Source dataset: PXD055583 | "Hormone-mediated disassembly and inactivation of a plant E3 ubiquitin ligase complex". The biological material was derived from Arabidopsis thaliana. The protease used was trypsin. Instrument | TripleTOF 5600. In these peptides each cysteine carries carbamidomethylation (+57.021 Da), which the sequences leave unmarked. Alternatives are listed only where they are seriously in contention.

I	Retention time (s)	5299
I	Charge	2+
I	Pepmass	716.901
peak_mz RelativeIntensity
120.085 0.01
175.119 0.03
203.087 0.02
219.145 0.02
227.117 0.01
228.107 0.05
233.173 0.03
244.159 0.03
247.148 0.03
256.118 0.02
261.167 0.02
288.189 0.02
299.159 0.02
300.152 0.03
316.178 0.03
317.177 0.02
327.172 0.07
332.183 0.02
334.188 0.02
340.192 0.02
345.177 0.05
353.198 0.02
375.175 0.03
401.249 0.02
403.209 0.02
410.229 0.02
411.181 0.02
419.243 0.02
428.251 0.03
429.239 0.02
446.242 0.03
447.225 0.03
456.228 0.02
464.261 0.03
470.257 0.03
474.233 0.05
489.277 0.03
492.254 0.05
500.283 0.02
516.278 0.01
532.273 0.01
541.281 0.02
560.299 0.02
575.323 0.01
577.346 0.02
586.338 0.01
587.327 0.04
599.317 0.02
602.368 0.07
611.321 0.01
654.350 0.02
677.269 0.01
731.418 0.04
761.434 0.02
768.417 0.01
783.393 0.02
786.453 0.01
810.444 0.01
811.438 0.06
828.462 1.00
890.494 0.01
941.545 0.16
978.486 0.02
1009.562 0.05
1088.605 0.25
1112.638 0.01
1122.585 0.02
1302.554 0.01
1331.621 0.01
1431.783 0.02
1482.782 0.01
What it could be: {"ASSVFIPEISNLR": "firm"}
Modified residues: none
Formula: C64H105N17O20
Calculated mass: 1431.7722 Da
Bonds covered: 7 of 12
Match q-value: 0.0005
Observed mass: 1431.787 Da
Order taken from the database: A1-V4, S10-L12
Annotated peaks:
mz,ion
828.462,y7
1088.605,y9
941.545,y8
602.368,y5
327.172,b4-H2O
811.438,y7-NH3
345.177,b4
492.254,b5
474.233,b5-H2O
731.418,y6
587.327,b6-H2O
489.277,y4
428.251,internal-ISNL
175.119,y1
654.350,internal-PEISNL
810.444,y7-H2O